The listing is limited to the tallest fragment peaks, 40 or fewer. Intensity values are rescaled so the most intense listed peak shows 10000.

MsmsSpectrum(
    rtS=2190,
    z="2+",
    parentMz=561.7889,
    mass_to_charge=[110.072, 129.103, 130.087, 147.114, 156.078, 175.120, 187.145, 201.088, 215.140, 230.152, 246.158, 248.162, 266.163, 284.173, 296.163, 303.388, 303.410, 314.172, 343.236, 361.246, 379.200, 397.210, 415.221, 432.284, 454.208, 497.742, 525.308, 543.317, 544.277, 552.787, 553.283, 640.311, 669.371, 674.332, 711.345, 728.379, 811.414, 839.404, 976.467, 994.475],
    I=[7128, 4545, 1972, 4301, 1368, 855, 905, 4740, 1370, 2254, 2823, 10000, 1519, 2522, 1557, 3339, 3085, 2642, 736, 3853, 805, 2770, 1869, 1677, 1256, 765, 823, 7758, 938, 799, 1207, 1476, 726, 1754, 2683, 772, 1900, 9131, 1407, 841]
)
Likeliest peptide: (pyro)-QRADSVAQHK
Match confidence: 99%
Competing matches: none
Precursor mass error: +4.9 ppm | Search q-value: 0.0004 | Protein's organism: Drosophila melanogaster | Measured neutral mass: 1121.563 Da | Order not fixed by the main ion series: Q1-D4, S5-V6
Fragment matches: 839.404 b8, 110.072 H immonium, 129.103 y1-H2O, 147.114 y1, 711.345 b7, 284.173 y2, 130.087 y1-NH3, 811.414 a8, 266.163 y2-H2O, 640.311 b6, 976.467 b9, 454.208 b4, 552.787 p-H2O²⁺, 669.371 y6

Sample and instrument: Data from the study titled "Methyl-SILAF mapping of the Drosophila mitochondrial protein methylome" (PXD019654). Derived from Drosophila melanogaster. Proteins were digested with trypsin. The data were collected using HCD fragmentation.